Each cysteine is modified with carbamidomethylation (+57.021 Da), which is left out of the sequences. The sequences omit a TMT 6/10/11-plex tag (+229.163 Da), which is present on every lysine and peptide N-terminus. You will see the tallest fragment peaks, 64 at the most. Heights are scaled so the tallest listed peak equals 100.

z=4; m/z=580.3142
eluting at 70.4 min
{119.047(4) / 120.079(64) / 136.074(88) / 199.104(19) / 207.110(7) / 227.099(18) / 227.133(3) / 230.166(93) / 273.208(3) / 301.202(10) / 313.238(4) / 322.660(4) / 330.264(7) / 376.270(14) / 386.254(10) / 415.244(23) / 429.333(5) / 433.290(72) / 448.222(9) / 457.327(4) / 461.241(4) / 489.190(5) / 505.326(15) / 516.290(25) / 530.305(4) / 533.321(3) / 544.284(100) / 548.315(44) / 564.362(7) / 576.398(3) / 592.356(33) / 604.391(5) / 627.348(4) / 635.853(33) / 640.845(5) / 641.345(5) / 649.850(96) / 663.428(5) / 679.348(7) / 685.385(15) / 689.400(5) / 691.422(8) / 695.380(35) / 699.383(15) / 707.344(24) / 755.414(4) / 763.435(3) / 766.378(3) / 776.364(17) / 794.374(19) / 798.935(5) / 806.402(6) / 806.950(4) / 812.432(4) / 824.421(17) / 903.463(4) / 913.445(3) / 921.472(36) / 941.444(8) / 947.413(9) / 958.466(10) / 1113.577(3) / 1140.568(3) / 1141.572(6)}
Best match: ANEYSFKVPEFDGK, 0.99
Precursor mass error: -12.3 ppm
Matched intensity: 85%
Bonds covered: 13 of 13
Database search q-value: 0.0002
Protein match: [Pyruvate dehydrogenase [acetyl-transferring]]-phosphatase 1, mitochondrial (Pdp1, Q3UV70)
Protein's organism: Mus musculus
Order taken from the database: none
Identified fragments:
{119.047(4) (?) / 120.079(64) (immonium F) / 136.074(88) (immonium Y) / 199.104(19) (int PE-CO) / 207.110(7) (?) / 227.099(18) (int PE) / 227.133(3) (?) / 230.166(93) (whole tag) / 273.208(3) (a_1) / 301.202(10) (b_1) / 313.238(4) (?) / 322.660(4) (?) / 330.264(7) (?) / 376.270(14) (y_1) / 386.254(10) (?) / 415.244(23) (b_2) / 429.333(5) (int KV-CO) / 433.290(72) (y_2) / 448.222(9) (?) / 457.327(4) (int KV) / 461.241(4) (y_6++) / 489.190(5) (int PEFD) / 505.326(15) (int FK) / 516.290(25) (a_3) / 530.305(4) (y_3-H2O) / 533.321(3) (?) / 544.284(100) (b_3) / 548.315(44) (y_3) / 564.362(7) (?) / 576.398(3) (?) / 592.356(33) (int SFK) / 604.391(5) (int FKV) / 627.348(4) (?) / 635.853(33) (?) / 640.845(5) (b_7-H2O++) / 641.345(5) (b_7-H2O++ M+1) / 649.850(96) (b_7++) / 663.428(5) (?) / 679.348(7) (a_4) / 685.385(15) (?) / 689.400(5) (y_8++) / 691.422(8) (int SFKV) / 695.380(35) (y_4) / 699.383(15) (b_8++) / 707.344(24) (b_4) / 755.414(4) (int YSFK) / 763.435(3) (?) / 766.378(3) (a_5) / 776.364(17) (b_5-H2O) / 794.374(19) (b_5) / 798.935(5) (?) / 806.402(6) (?) / 806.950(4) (?) / 812.432(4) (b_10++) / 824.421(17) (y_5) / 903.463(4) (y_6-H2O) / 913.445(3) (a_6) / 921.472(36) (y_6) / 941.444(8) (b_6) / 947.413(9) (?) / 958.466(10) (?) / 1113.577(3) (?) / 1140.568(3) (?) / 1141.572(6) (?)}

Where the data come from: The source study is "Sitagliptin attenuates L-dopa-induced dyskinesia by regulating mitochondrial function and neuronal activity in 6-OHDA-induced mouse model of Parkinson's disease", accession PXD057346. The sample derives from Mus musculus. Conditions of this sample: run type: fraction series; material: striatum; mixed conditions: vehicle + L-dopa and sitagliptin + L-dopa; fraction: fraction 03. Proteolytic enzyme: trypsin. Fragmentation: HCD; instrument: Orbitrap Exploris 240.